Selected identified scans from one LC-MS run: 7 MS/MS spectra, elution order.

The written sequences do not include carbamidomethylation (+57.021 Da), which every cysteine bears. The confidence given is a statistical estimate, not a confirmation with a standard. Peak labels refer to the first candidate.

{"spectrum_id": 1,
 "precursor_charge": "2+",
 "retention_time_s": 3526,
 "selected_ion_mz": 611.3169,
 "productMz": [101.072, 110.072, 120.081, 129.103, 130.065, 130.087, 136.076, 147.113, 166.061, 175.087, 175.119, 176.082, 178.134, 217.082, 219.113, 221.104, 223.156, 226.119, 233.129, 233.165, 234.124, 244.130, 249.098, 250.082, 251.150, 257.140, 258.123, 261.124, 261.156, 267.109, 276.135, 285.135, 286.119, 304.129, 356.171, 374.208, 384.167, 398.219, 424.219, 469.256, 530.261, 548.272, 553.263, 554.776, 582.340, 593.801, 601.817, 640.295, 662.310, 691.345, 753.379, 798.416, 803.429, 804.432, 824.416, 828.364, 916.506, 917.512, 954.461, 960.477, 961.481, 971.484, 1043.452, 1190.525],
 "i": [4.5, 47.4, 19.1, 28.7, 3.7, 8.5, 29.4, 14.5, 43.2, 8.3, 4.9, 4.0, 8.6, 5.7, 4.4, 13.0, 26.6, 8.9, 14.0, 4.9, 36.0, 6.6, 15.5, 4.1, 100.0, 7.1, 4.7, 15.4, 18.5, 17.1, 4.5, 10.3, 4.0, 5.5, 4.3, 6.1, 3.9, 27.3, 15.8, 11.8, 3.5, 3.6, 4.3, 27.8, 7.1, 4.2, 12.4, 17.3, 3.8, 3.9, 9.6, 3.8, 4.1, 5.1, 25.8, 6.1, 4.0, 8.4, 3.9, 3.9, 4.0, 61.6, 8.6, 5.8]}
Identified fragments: 110.072 = immonium H, 120.081 = immonium F, 129.103 = y(1)-H2O, 130.087 = y(1)-NH3, 136.076 = immonium Y, 147.113 = y(1), 217.082 = int(SE), 219.113 = int(FA), 223.156 = a(2), 244.130 = y(2)-NH3, 251.150 = b(2), 257.140 = int(HF-CO), 261.156 = y(2), 285.135 = int(HF), 356.171 = int(HFA), 398.219 = b(3), 424.219 = y(3), 469.256 = b(4), 553.263 = y(4), 554.776 = y(9)^2, 582.340 = b(5), 640.295 = y(5), 753.379 = y(6), 798.416 = b(7), 824.416 = y(7), 954.461 = y(8)-NH3, 961.481 = b(8), 971.484 = y(8)
Suggested sequence: LHFAISEYNK 99%

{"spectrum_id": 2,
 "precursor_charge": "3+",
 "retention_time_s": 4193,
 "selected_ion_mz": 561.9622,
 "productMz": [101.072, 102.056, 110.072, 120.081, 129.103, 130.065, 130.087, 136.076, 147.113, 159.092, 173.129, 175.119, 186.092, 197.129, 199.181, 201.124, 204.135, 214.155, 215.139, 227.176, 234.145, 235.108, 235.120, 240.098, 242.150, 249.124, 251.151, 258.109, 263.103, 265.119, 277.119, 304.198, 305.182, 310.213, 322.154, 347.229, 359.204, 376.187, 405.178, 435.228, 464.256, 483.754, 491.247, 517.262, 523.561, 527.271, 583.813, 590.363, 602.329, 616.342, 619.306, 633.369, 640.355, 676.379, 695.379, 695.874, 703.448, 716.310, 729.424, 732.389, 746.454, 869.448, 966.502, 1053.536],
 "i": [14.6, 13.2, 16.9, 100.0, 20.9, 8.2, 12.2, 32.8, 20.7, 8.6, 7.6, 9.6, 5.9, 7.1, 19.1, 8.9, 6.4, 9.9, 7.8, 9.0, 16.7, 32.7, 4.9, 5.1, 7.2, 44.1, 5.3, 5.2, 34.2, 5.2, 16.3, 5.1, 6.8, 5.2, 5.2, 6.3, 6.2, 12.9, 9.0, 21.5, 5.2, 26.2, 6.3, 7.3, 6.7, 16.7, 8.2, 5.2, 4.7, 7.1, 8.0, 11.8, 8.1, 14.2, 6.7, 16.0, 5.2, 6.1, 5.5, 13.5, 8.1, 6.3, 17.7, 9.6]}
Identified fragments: 101.072 = immonium Q, 102.056 = immonium E, 110.072 = immonium H, 120.081 = immonium F, 129.103 = y(1)-H2O, 130.087 = y(1)-NH3, 147.113 = y(1), 173.129 = int(LS-CO), 199.181 = int(LL-CO), 201.124 = int(LS), 214.155 = int(QL-CO), 227.176 = int(LL), 234.145 = y(2), 235.120 = int(PH), 240.098 = int(EQ-H2O), 242.150 = int(QL), 249.124 = a(2), 251.151 = int(HL), 258.109 = int(EQ), 277.119 = b(2), 305.182 = y(3), 405.178 = b(3), 435.228 = y(8)^2, 483.754 = y(9)^2, 491.247 = y(5), 527.271 = y(10)^2, 583.813 = y(11)^2, 619.306 = y(6), 640.355 = y(12)^2, 695.379 = y(13)-H2O^2, 695.874 = y(13)-NH3^2, 732.389 = y(7), 869.448 = y(8), 966.502 = y(9), 1053.536 = y(10)
Suggested sequence: FEQLLSPHLQGEASK 99%

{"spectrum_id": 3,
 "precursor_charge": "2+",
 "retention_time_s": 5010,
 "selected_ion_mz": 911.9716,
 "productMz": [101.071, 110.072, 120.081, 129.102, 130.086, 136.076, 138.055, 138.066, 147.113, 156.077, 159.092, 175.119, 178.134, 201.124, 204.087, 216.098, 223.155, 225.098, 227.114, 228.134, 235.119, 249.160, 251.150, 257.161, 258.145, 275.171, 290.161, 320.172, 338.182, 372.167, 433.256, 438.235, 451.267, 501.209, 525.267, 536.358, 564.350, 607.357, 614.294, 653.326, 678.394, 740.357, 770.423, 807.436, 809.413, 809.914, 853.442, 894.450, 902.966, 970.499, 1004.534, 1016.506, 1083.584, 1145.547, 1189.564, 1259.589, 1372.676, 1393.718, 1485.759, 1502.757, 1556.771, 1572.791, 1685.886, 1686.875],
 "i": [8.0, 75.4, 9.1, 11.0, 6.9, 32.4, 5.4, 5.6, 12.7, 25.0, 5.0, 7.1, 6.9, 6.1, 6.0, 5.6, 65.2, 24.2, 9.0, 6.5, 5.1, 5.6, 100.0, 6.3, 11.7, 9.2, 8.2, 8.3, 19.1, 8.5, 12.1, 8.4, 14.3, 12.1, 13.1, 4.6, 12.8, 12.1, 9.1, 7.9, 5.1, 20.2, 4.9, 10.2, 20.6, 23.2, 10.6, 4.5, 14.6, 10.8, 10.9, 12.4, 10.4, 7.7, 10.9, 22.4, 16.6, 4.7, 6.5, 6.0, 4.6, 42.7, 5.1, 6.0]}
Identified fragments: 101.071 = immonium Q, 110.072 = immonium H, 129.102 = y(1)-H2O, 130.086 = y(1)-NH3, 136.076 = immonium Y, 147.113 = y(1), 201.124 = int(LS), 216.098 = int(SQ), 223.155 = a(2), 228.134 = int(IN), 251.150 = b(2), 257.161 = y(2)-H2O, 258.145 = y(2)-NH3, 275.171 = y(2), 320.172 = b(3)-H2O, 338.182 = b(3), 433.256 = b(4)-H2O, 438.235 = y(3), 451.267 = b(4), 525.267 = y(4), 536.358 = a(5), 564.350 = b(5), 653.326 = y(5), 678.394 = b(6), 740.357 = y(6), 807.436 = b(7), 853.442 = y(7), 902.966 = prec-H2O^2, 970.499 = b(8), 1016.506 = y(8), 1083.584 = b(9), 1145.547 = y(9), 1259.589 = y(10), 1372.676 = y(11), 1485.759 = y(12), 1572.791 = y(13), 1685.886 = y(14)
Suggested sequence: HLSIINEYLSQSYQK 99%

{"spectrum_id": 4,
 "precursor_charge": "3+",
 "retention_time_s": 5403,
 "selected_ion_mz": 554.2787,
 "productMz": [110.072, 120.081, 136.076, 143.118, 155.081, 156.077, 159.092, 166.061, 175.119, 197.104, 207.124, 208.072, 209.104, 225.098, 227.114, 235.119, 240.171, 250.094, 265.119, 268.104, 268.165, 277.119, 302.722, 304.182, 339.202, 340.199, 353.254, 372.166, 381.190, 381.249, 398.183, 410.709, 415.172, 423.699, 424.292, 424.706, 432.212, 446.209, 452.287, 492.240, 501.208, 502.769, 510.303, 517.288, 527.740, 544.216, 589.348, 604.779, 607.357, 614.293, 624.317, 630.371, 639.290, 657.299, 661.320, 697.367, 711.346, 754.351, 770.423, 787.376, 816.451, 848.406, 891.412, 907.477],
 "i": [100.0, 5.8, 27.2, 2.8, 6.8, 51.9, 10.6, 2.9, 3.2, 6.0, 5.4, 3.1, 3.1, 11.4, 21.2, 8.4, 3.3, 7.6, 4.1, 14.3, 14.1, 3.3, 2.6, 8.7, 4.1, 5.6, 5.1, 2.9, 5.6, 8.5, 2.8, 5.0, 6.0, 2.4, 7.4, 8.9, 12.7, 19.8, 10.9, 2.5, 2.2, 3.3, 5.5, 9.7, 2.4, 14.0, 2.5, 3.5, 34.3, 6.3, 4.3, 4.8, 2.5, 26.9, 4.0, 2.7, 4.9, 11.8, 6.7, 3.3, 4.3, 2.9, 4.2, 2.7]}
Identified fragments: 110.072 = immonium H, 120.081 = immonium F, 136.076 = immonium Y, 155.081 = int(PG), 156.077 = y(1), 207.124 = int(PH-CO), 209.104 = y(2)-H2O, 227.114 = y(2), 235.119 = int(PH), 250.094 = b(2)-H2O, 268.104 = b(2), 268.165 = int(PGL), 277.119 = int(FE), 304.182 = y(6)^2, 340.199 = y(3), 381.249 = int(PGLL), 398.183 = int(PHY), 415.172 = b(3), 446.209 = b(7)^2, 452.287 = int(PGLLA), 502.769 = y(9)^2, 510.303 = y(5), 527.740 = b(8)^2, 544.216 = b(4), 604.779 = b(10)^2, 607.357 = y(6), 639.290 = b(5)-H2O, 657.299 = b(5), 661.320 = b(11)^2, 697.367 = y(12)^2, 754.351 = b(6), 770.423 = y(7), 891.412 = b(7), 907.477 = y(8)
Suggested sequence: [Carbamyl]-SHFELPHYPGLLAH 99%

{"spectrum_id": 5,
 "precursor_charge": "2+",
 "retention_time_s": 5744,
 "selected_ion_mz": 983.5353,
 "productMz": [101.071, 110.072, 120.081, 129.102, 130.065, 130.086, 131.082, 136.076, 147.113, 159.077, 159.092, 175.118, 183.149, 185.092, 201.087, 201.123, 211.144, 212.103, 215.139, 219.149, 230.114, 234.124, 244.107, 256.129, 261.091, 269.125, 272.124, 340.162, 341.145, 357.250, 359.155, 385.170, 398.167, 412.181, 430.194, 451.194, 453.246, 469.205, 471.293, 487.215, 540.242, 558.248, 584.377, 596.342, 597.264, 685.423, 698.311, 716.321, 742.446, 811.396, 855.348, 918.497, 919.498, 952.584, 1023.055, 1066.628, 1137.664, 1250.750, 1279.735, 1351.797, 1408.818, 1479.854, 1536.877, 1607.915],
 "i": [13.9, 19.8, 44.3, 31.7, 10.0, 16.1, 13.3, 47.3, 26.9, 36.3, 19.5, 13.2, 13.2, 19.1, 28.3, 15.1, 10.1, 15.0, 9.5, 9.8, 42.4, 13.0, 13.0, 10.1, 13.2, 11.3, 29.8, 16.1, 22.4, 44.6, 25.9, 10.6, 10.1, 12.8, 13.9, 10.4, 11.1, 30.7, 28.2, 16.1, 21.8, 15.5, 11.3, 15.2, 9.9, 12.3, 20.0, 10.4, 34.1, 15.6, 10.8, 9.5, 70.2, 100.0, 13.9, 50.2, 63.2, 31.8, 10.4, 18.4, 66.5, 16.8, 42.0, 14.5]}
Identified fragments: 129.102 = y(1)-H2O, 130.086 = y(1)-NH3, 131.082 = a(2), 147.113 = y(1), 159.077 = b(2), 183.149 = int(PL-CO), 201.087 = int(AE), 211.144 = int(PL), 212.103 = b(3)-H2O, 215.139 = int(TL), 230.114 = b(3), 272.124 = int(AAE), 341.145 = b(4)-H2O, 357.250 = y(3), 359.155 = b(4), 412.181 = b(5)-H2O, 430.194 = b(5), 469.205 = b(6)-H2O, 471.293 = y(4), 487.215 = b(6), 540.242 = b(7)-H2O, 558.248 = b(7), 584.377 = y(5), 596.342 = int(PLGTLN), 597.264 = b(8)-H2O, 685.423 = y(6), 698.311 = b(9)-H2O, 716.321 = b(9), 742.446 = y(7), 811.396 = b(10)-H2O, 952.584 = y(9), 1066.628 = y(10), 1137.664 = y(11), 1250.750 = y(12), 1351.797 = y(13), 1408.818 = y(14), 1479.854 = y(15), 1536.877 = y(16), 1607.915 = y(17)
Suggested sequence: SAAEAGAGTLANPLGTLNPLK 99%

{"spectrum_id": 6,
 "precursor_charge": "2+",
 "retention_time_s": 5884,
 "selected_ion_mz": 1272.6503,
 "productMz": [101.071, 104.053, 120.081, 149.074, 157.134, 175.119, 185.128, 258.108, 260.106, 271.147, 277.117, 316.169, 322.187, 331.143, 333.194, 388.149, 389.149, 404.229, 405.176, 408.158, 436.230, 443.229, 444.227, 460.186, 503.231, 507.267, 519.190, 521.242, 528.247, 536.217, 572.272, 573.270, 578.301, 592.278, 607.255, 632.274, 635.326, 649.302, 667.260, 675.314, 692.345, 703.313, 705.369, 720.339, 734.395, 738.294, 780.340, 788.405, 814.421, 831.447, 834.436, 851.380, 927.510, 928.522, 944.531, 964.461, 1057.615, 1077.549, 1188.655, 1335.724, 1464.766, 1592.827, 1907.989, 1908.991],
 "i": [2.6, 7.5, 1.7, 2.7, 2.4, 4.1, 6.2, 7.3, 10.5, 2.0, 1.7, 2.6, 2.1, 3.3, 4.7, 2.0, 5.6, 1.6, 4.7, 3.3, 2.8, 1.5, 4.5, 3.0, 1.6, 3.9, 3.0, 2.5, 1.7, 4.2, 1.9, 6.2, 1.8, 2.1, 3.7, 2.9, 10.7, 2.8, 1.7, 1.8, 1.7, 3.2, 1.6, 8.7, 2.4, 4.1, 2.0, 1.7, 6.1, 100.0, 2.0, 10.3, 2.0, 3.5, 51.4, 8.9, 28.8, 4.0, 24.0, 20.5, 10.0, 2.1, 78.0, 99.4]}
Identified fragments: 101.071 = immonium Q, 104.053 = immonium M, 120.081 = immonium F, 157.134 = int(LA-CO), 175.119 = y(1), 185.128 = int(LA), 258.108 = int(QE), 260.106 = int(MQ), 277.117 = int(EF), 316.169 = int(LAM), 322.187 = y(2), 331.143 = int(AMQ), 389.149 = int(MQE), 405.176 = int(QEF), 408.158 = int(EFM), 436.230 = y(3), 444.227 = int(LAMQ), 460.186 = int(AMQE), 507.267 = y(4), 521.242 = int(EFMI), 536.217 = int(MQEF), 578.301 = y(5), 635.326 = y(6), 734.395 = y(7), 788.405 = y(14)-NH3^2, 814.421 = y(8)-NH3, 831.447 = y(8), 927.510 = y(9)-NH3, 944.531 = y(9), 1057.615 = y(10), 1188.655 = y(11), 1335.724 = y(12), 1464.766 = y(13), 1592.827 = y(14), 1907.989 = y(17), 1908.991 = y(17) isotope
Suggested sequence: [Acetyl]-SHAGNKLAMQEFMILPVGAANFR 99%

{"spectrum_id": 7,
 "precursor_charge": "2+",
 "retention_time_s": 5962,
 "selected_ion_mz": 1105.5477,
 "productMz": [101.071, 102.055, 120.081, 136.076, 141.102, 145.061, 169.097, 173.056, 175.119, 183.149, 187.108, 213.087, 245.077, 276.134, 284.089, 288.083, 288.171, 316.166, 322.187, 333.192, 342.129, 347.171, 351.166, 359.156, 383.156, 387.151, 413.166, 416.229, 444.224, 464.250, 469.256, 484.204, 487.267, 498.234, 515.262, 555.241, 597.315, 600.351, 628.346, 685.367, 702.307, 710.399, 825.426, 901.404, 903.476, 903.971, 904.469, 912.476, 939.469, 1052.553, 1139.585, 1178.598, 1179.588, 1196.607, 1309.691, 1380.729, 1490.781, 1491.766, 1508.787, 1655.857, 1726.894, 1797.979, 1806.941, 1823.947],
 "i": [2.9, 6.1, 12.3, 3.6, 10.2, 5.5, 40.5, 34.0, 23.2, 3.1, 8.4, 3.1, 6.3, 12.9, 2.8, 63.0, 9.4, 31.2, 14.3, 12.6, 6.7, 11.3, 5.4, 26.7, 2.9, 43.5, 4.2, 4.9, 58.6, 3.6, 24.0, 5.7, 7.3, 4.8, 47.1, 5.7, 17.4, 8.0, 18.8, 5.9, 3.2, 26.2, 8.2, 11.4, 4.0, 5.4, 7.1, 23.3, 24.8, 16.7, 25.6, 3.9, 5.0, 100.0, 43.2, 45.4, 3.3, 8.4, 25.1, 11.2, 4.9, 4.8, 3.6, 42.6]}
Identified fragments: 101.071 = immonium Q, 102.055 = immonium E, 120.081 = immonium F, 141.102 = int(PA-CO), 145.061 = a(1), 169.097 = int(PA), 173.056 = b(1), 175.119 = y(1), 276.134 = int(FQ), 288.083 = b(2), 316.166 = int(PAF), 322.187 = y(2), 347.171 = int(AFQ), 359.156 = a(3), 387.151 = b(3), 444.224 = int(PAFQ), 469.256 = y(3), 484.204 = b(4), 515.262 = int(PAFQA), 555.241 = b(5), 597.315 = y(4), 628.346 = int(PAFQAL), 702.307 = b(6), 710.399 = y(5), 825.426 = y(6), 901.404 = b(8), 903.476 = y(16)-H2O^2, 903.971 = y(16)-NH3^2, 904.469 = y(16)-NH3^2 isotope, 912.476 = y(16)^2, 939.469 = y(7), 1052.553 = y(8), 1139.585 = y(9), 1178.598 = y(10)-H2O, 1179.588 = y(10)-NH3, 1196.607 = y(10), 1309.691 = y(11), 1380.729 = y(12), 1490.781 = y(13)-H2O, 1491.766 = y(13)-NH3, 1508.787 = y(13), 1655.857 = y(14), 1726.894 = y(15), 1823.947 = y(16)
Suggested sequence: [Carbamyl]-EDVPAFQALGSLNDLQFFR 99%

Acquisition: Derived from Homo sapiens. Sample details: material: saliva; clinical group: healthy; fraction: 2. Precursor fragmentation: HCD.